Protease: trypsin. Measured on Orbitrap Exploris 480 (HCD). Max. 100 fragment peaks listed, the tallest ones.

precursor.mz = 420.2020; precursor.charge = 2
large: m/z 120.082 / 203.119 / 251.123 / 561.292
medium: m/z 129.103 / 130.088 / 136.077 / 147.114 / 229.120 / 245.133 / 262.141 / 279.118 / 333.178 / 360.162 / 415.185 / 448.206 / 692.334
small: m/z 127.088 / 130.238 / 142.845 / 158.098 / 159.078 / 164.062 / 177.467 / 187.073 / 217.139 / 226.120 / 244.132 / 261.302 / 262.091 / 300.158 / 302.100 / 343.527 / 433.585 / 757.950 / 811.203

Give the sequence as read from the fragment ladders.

The precursor is at m/z 420.2020, its charge is 2+, and its neutral mass is 838.389 Da.

y ladder as read from the C-terminus, with water plus a proton (19.018) as the base:
y1 147.114: +128.096 = K
y2 262.141: +115.027 = D
y3 333.178: +71.037 = A
y4 448.206: +115.028 = D
y5 561.292: +113.086 = L/I
y6 692.334: +131.042 = M
Delta (MH+ - last y): 147.06 = F

Matched to FMLDADK, 838.389 Da calc. The ladders do not distinguish L from I.

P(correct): 99%
Interpreted peaks: y1 = 147.114, y2 = 262.141, y3 = 333.178, y4 = 448.206, y5 = 561.292, y6 = 692.334, b2 = 279.118, y1-18 = 129.103, y1-17 = 130.088, y2-18 = 244.132, a2 = 251.123, int DA-28 = 159.078, int DA = 187.073, int ML-28 = 217.139, int LD = 229.120, int ML = 245.133, int LDA = 300.158, int DAD = 302.100, int MLD = 360.162, int LDAD = 415.185, immonium F = 120.082